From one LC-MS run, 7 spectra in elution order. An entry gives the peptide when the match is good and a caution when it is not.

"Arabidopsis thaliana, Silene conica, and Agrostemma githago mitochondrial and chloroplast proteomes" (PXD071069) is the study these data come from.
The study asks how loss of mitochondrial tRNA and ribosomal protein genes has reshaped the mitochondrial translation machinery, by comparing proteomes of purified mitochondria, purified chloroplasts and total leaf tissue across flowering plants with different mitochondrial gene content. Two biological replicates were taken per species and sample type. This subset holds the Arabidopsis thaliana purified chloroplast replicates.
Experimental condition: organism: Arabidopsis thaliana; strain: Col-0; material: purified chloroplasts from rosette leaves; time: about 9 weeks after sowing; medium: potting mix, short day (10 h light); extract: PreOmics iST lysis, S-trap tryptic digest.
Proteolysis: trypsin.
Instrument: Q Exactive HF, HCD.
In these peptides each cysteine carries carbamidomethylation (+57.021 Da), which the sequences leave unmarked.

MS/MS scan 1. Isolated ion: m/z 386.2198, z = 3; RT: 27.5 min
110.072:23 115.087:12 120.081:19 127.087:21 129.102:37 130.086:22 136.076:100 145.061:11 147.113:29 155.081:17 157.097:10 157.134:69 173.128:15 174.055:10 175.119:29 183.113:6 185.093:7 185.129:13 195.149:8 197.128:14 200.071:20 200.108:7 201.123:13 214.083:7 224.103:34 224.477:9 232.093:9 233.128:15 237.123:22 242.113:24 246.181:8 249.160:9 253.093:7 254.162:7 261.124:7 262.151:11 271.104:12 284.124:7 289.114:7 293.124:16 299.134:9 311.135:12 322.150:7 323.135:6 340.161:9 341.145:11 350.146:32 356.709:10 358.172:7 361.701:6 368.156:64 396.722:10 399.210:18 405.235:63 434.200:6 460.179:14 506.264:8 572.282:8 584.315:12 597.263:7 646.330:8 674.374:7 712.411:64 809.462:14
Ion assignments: {"147.11": "y1 +K", "712.41": "y6", "356.71": "y6++", "809.46": "y7 +P", "405.24": "y7++", "185.13": "b2 +AL", "129.10": "y1-H2O", "130.09": "y1-NH3", "396.72": "y7-NH3++", "157.13": "a2", "136.08": "imm. Y"}
Match: ALYPPRPTNK [fairly high, 90%]
Mods: none
Residues whose order the peaks leave open: A1-L2, P5-N9

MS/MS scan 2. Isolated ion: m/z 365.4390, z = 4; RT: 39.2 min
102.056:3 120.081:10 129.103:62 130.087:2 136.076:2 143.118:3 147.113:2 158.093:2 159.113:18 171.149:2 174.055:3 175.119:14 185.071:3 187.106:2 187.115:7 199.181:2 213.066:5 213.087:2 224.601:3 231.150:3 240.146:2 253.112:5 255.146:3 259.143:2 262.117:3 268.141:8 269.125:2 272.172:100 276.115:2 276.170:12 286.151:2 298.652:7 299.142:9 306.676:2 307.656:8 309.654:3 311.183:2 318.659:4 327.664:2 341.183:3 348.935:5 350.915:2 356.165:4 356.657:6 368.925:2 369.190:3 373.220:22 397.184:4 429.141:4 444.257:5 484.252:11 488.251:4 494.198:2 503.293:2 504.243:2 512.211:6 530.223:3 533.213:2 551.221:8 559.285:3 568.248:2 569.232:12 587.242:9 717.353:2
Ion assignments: {"175.12": "y1 +R", "272.17": "y2 +P", "484.25": "y4 +PD", "306.68": "y5++ +K", "286.15": "b2 +ER", "530.22": "b4 +ED", "587.24": "b5 +G", "488.25": "b8++ +LFK", "158.09": "y1-NH3", "255.15": "y2-NH3", "369.19": "y3-H2O", "268.14": "b2-H2O", "269.13": "b2-NH3", "397.18": "b3-H2O", "512.21": "b4-H2O", "569.23": "b5-H2O", "102.06": "a1", "213.09": "internal PD", "276.17": "internal FK", "341.18": "internal KPD", "120.08": "imm. F"}
Match: EREDGLFKPDPR [high, 99%]
Mods: none
Residues whose order the peaks leave open: E1-R2, E3-D4, L6-F7, P9-D10

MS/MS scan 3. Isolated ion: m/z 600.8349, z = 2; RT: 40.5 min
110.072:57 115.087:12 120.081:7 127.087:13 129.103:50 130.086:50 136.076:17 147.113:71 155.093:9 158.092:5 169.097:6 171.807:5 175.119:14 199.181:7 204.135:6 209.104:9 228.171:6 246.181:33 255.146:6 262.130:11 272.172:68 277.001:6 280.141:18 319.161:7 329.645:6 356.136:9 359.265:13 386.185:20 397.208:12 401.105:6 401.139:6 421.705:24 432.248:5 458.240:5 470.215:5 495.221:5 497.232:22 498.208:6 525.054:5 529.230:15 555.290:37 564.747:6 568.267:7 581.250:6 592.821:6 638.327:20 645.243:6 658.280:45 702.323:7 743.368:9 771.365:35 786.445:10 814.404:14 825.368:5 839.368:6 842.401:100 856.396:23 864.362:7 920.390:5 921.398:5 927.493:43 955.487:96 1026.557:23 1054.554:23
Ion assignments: {"147.11": "y1 +K", "246.18": "y2 +V", "359.27": "y3 +L", "658.28": "b5", "329.65": "b5++", "771.37": "b6 +L", "386.19": "b6++", "842.40": "b7 +A", "421.71": "b7++", "955.49": "b8 +L", "1054.55": "b9 +V", "129.10": "y1-H2O", "130.09": "y1-NH3", "228.17": "y2-H2O", "1026.56": "y9-H2O", "825.37": "b7-NH3", "743.37": "a6", "814.40": "a7", "927.49": "a8"}
Match: REEENLALVK [high, 99%]
Mods: none
Residues whose order the peaks leave open: R1-N5

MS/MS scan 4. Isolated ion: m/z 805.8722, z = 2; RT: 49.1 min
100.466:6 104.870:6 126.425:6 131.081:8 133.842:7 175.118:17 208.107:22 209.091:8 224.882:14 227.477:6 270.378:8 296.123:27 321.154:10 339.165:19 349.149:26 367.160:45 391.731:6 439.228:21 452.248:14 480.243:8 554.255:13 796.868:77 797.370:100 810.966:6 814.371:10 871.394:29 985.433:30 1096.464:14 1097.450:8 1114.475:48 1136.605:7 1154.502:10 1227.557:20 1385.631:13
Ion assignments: {"175.12": "y1 +R", "439.23": "y3 +YT", "554.26": "y4 +D", "814.37": "y6 +PY", "871.39": "y7 +G", "985.43": "y8 +N", "1114.48": "y9 +E", "1227.56": "y10 +I", "1385.63": "y12 +SA", "797.37": "b8", "1096.46": "y9-H2O", "1097.45": "y9-NH3", "208.11": "b2-H2O", "209.09": "b2-NH3", "296.12": "b3-NH3", "367.16": "b4-NH3", "480.24": "b5-NH3", "1154.50": "b11-H2O", "796.87": "parent-H2O++"}
Match: QPSAIENGPYDYTR [high, 99%]
Mods: none
Residues whose order the peaks leave open: Q1-P2, S3-A4, P9-Y10, Y12-T13

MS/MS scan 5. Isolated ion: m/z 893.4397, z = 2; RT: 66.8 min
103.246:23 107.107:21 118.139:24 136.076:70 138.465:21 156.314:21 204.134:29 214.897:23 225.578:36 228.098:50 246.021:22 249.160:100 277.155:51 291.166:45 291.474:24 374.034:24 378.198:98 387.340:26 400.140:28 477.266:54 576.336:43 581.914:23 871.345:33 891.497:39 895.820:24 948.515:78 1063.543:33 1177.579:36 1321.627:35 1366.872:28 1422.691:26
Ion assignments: {"204.13": "y2 +GK", "291.17": "y3 +S", "378.20": "y4 +S", "477.27": "y5 +V", "576.34": "y6 +V", "891.50": "y9 +PAF", "948.52": "y10 +G", "1063.54": "y11 +D", "1177.58": "y12 +N", "1321.63": "y14 +GS", "1422.69": "y15 +T", "277.16": "b2 +IY", "249.16": "a2", "136.08": "imm. Y"}
Match: IYSTGSNDGPAFVVSSGK [high, 99%]
Mods: none
Residues whose order the peaks leave open: I1-Y2, G5-S6, P10-F12, G17-K18

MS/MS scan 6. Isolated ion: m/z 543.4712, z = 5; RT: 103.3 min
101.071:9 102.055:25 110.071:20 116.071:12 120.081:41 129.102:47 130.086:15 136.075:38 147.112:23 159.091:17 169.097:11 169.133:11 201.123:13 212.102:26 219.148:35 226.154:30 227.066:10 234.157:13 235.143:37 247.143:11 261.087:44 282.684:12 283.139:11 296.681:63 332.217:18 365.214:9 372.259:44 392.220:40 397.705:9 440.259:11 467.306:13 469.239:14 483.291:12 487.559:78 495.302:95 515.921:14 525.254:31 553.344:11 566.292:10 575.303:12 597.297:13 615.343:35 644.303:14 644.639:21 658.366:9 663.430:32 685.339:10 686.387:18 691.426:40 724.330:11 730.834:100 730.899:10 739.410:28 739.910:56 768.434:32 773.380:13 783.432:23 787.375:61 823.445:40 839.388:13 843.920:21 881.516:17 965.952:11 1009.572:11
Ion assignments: {"147.11": "y1 +K", "372.26": "y3 +PK", "615.34": "y5 +NE", "686.39": "y6 +A", "783.43": "y7 +P", "392.22": "y7++", "685.34": "b5", "730.83": "b12++", "487.56": "b12+++", "787.38": "b13++ +L", "525.25": "b13+++", "843.92": "b14++ +L", "965.95": "b16++ +ED", "644.30": "b16+++", "129.10": "y1-H2O", "130.09": "y1-NH3", "483.29": "y4-H2O", "283.14": "internal PAN", "469.24": "internal NEPK", "102.06": "imm. E", "110.07": "imm. H", "159.09": "imm. W", "644.64": "b16+++ isotope"}
Match: DRNLWHLSHEGDLLEDPANEPKK [fairly high, 90%]
Mods: none
Residues whose order the peaks leave open: D1-W5, H6-D12, E15-D16, N19-E20, P21-K22
Apparently also in the isolation window: AGRPIPVPNSGIQISQLGHVK/4 at m/z 542.81, with y4 440.26, b5 495.30, y5 553.34, b7 691.43, y7 768.43, y8 881.52, y9 1009.57

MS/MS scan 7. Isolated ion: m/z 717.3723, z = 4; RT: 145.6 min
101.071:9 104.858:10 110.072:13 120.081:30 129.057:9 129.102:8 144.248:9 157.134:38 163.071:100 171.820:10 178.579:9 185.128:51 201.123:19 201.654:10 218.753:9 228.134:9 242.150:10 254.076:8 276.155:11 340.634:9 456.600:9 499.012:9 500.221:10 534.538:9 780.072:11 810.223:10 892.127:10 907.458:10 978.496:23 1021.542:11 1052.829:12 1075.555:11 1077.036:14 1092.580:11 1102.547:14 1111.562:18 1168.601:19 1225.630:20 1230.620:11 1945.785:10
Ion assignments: {"163.07": "y2 +SG", "276.16": "y3 +L", "1168.60": "y12", "185.13": "b2 +LA", "1230.62": "b12", "1111.56": "b22++", "1021.54": "y11-H2O", "157.13": "a2", "201.12": "internal LS", "228.13": "internal IN", "242.15": "internal QI", "101.07": "imm. Q", "110.07": "imm. H"}
Match: LASATTDLEKAEAQIGVEVHSAINAALSG [low, 60%]; else another sequence or form [low, 40%]